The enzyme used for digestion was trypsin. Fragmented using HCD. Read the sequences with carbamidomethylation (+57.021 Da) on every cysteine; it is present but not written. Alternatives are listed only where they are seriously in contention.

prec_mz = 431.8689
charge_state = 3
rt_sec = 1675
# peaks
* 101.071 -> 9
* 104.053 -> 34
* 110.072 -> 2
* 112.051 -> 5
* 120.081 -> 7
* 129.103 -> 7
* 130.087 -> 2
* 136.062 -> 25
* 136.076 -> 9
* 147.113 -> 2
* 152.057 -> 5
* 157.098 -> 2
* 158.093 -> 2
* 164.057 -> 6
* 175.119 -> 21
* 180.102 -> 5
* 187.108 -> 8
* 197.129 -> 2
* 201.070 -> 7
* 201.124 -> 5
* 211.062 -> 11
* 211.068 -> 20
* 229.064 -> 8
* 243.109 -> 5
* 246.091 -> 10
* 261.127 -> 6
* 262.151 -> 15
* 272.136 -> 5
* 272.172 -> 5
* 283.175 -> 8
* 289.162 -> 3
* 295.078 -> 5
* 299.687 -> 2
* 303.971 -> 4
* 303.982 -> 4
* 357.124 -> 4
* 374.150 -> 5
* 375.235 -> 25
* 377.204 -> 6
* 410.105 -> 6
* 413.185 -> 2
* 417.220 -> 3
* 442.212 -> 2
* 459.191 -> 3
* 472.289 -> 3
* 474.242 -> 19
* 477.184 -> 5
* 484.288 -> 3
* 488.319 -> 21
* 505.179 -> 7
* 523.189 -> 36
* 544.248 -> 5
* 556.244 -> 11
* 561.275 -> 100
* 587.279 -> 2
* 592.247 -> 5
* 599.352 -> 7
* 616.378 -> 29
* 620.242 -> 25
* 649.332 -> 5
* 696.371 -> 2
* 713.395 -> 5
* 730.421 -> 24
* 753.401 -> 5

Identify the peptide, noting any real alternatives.
LM[Oxidation]M[Oxidation]DPLSGQNR
Confidence: 99%
Also possible: none close

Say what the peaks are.
175.119 -> y1; 289.162 -> y2; 417.220 -> y3; 474.242 -> y4; 561.275 -> y5; 261.127 -> b2; 523.189 -> b4; 620.242 -> b5; 158.093 -> y1-NH3; 272.136 -> y2-NH3; 544.248 -> y5-NH3; 753.401 -> y7-H2O; 377.204 -> y7-H2O^2; 197.129 -> b2-CH4SO; 459.191 -> b4-CH4SO; 505.179 -> b4-H2O; 556.244 -> b5-CH4SO; 592.247 -> a5; 201.124 -> int(LS); 243.109 -> int(QN); 295.078 -> int(M[Oxidation]M[Oxidation]); 410.105 -> int(M[Oxidation]M[Oxidation]D); 101.071 -> immonium Q; 104.053 -> immonium M

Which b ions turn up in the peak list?
b2, b4 and b5.

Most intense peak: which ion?
m/z 561.275, ion y5, the last 5 residues (SGQNR), charge 1+.

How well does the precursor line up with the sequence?
The calculated value is m/z 431.8690, and the resulting error is -0.3 ppm.

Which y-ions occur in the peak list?
y1, y2, y3, y4 and y5.